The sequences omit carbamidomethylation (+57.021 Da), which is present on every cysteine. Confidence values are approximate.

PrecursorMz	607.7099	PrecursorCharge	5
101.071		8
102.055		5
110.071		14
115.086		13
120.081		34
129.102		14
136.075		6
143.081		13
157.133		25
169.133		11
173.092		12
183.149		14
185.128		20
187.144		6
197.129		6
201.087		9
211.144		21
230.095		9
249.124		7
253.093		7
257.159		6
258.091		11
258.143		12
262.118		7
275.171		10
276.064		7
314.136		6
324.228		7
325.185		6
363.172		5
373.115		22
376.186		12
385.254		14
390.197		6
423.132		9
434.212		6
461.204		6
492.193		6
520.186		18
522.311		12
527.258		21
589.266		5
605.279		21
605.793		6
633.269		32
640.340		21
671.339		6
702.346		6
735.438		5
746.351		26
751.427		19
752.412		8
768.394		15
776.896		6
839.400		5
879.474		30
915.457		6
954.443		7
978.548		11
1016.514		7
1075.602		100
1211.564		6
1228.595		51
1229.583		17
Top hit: IAAEFNTLYHWHPLLPDTFQIHDQK (0.90)
Elemental formula: C143H204N36O38 | Theoretical neutral mass: 3033.5137 Da | Share of listed intensity explained: 38% | Cleavages seen: 10 of 24 | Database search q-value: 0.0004 | Observed mass: 3033.513 Da | Order taken from the database: I1-A2, A3-L14, P16-D17, Q24-K25
Fragment ions: 275.171: y2, 390.197: y3, 527.258: y4, 640.340: y5, 768.394: y6, 915.457: y7, 1016.514: y8, 1228.595: y10, 671.339: y11++, 185.128: b2, 129.102: y1-H2O, 257.159: y2-H2O, 258.143: y2-NH3, 376.186: y6-NH3++, 1211.564: y10-NH3, 605.793: y10-H2O++, 157.133: a2, 314.136: internal PDT, 324.228: internal PLL, 461.204: internal HWH, 702.346: internal PDTFQI, 101.071: Q immonium, 102.055: E immonium, 110.071: H immonium, 120.081: F immonium, 136.075: Y immonium

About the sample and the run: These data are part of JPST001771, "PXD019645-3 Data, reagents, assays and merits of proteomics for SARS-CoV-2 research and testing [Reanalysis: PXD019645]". Proteins were proteolysed with trypsin. Recorded on Orbitrap Fusion Lumos.